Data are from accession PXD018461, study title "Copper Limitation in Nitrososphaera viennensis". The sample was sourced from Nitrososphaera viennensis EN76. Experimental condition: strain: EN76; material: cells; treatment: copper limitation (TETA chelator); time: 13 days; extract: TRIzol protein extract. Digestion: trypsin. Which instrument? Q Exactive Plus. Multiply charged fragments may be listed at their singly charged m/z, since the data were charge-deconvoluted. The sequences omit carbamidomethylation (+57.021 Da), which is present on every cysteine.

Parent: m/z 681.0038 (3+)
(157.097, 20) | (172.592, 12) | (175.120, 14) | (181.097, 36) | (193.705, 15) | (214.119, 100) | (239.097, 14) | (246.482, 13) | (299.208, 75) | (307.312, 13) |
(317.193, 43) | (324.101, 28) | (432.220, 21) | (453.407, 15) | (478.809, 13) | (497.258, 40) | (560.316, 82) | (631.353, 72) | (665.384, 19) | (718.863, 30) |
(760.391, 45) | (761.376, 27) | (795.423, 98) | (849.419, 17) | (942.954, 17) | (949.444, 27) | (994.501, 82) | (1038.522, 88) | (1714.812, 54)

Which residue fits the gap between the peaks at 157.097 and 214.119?
The difference is 57.022, which corresponds to glycine (G), residue mass 57.021.

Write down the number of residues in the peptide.
Residue count: 19.

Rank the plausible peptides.
#1 VGGIYDKNAESFEAKDAAR (prob. 0.99)

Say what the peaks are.
y1 175.12, y3 317.19, y4 432.22, y5 560.32, y6 631.35, y7 760.39, y9 994.50, y13²⁺ 718.86, y15 1714.81, y17²⁺ 942.95, b2 157.10, b3 214.12

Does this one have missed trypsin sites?
Missed after K7 and K15; count 2.

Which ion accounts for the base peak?
The ion observed at m/z 214.119 is b3. It represents the first 3 residues (VGG), charge 1+.

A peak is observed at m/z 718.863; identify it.
The ion y13²⁺ accounts for m/z 718.863: the last 13 residues (KNAESFEAKDAAR), charge 2+.